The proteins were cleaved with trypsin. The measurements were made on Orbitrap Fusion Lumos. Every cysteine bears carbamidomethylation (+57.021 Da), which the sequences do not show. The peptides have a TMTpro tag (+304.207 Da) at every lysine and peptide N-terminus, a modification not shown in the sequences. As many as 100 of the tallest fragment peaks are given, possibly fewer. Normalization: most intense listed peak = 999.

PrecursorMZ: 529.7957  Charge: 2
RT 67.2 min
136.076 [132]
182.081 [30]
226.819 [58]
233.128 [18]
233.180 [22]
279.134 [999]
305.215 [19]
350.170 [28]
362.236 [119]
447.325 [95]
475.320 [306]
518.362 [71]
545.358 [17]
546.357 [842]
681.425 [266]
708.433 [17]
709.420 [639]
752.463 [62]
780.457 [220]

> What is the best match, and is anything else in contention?
GLAYAPY [99%]

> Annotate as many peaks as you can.
Y immonium (136.08) | y1 (182.08) | y2 (279.13) | whole tag (305.22) | y3 (350.17) | b1 (362.24) | a2 (447.33) | b2 (475.32) | a3 (518.36) | b3 (546.36) | a4 (681.43) | b4 (709.42) | a5 (752.46) | b5 (780.46)

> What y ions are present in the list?
y1, y2 and y3.

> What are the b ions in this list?
b1, b2, b3, b4 and b5.

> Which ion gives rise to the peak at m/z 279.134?
Ion: y2. m/z: 279.134. Corresponds to the last 2 residues (PY), charge 1+.

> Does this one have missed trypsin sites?
Missed sites: 0.